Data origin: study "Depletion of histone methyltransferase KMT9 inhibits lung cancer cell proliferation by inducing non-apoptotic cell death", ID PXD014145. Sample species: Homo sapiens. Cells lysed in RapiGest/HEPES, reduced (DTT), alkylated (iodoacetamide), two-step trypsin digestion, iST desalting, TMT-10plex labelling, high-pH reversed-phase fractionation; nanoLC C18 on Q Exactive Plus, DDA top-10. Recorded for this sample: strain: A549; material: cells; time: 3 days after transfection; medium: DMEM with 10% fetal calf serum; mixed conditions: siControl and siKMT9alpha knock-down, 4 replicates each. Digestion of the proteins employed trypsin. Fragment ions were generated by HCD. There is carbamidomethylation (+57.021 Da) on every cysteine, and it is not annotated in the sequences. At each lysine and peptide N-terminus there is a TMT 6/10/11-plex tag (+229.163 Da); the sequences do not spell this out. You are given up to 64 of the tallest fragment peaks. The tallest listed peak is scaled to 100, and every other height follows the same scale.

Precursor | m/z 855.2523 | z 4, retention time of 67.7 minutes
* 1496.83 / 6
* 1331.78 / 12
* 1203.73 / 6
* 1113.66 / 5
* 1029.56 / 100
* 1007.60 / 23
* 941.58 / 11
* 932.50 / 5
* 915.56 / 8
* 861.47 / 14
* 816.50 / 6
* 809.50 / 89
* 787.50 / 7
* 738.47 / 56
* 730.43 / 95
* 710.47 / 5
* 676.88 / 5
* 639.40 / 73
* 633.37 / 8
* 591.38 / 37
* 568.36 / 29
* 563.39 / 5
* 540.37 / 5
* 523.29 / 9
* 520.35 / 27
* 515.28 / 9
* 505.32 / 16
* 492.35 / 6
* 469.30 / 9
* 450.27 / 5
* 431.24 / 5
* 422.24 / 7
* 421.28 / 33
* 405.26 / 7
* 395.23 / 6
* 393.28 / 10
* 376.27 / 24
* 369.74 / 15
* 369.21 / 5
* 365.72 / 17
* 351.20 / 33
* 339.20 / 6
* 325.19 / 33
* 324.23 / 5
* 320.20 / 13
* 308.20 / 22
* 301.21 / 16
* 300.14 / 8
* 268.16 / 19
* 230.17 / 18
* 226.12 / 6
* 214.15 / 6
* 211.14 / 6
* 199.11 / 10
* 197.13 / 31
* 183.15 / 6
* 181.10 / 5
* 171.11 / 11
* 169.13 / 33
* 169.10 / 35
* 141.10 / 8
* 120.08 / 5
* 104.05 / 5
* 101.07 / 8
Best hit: APAVAVAPTPVQPPIIVAPVATVPAMPQEK
Posterior probability: 0.99
PTMs: only the fixed ones | Chemical formula: C153[13C]8H267N35[15N]2O41S | Monoisotopic mass: 3416.9875 Da | Intensity explained: 87% | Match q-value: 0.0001 | From protein: Ribosome-binding protein 1 (RRBP1, Q9P2E9) | Species: Homo sapiens | Stretches of unproven order: P2-A3, P8-T9, P10-V11, P13-A18, P19-V23
Peak labels:
* 1496.83 / 6 y12
* 1331.78 / 12 b12
* 1203.73 / 6 b11
* 1113.66 / 5 none
* 1029.56 / 100 y7
* 1007.60 / 23 b9
* 941.58 / 11 none
* 932.50 / 5 y6
* 915.56 / 8 none
* 861.47 / 14 y5
* 816.50 / 6 none
* 809.50 / 89 b7
* 787.50 / 7 none
* 738.47 / 56 b6
* 730.43 / 95 y4
* 710.47 / 5 a6
* 676.88 / 5 none
* 639.40 / 73 b5
* 633.37 / 8 y3
* 591.38 / 37 internal-PPIIVA
* 568.36 / 29 b4
* 563.39 / 5 none
* 540.37 / 5 a4
* 523.29 / 9 internal-PTPVQ
* 520.35 / 27 internal-PPIIV
* 515.28 / 9 y7²⁺
* 505.32 / 16 y2
* 492.35 / 6 none
* 469.30 / 9 b3
* 450.27 / 5 none
* 431.24 / 5 y5²⁺
* 422.24 / 7 internal-PVQP
* 421.28 / 33 internal-PPII
* 405.26 / 7 none
* 395.23 / 6 internal-PTPV
* 393.28 / 10 none
* 376.27 / 24 y1
* 369.74 / 15 none
* 369.21 / 5 internal-VAPT
* 365.72 / 17 y4²⁺
* 351.20 / 33 none
* 339.20 / 6 internal-PAVA
* 325.19 / 33 internal-PVQ
* 324.23 / 5 internal-PII
* 320.20 / 13 none
* 308.20 / 22 internal-PPI
* 301.21 / 16 b1
* 300.14 / 8 internal-PAM
* 268.16 / 19 internal-PAV
* 230.17 / 18 tag ion
* 226.12 / 6 internal-QP
* 214.15 / 6 none
* 211.14 / 6 internal-PI
* 199.11 / 10 internal-PT
* 197.13 / 31 internal-PV
* 183.15 / 6 internal-PI-CO
* 181.10 / 5 internal-PT-H2O
* 171.11 / 11 internal-AV
* 169.13 / 33 internal-PV-CO
* 169.10 / 35 internal-PA
* 141.10 / 8 internal-PA-CO
* 120.08 / 5 none
* 104.05 / 5 imm. M
* 101.07 / 8 imm. Q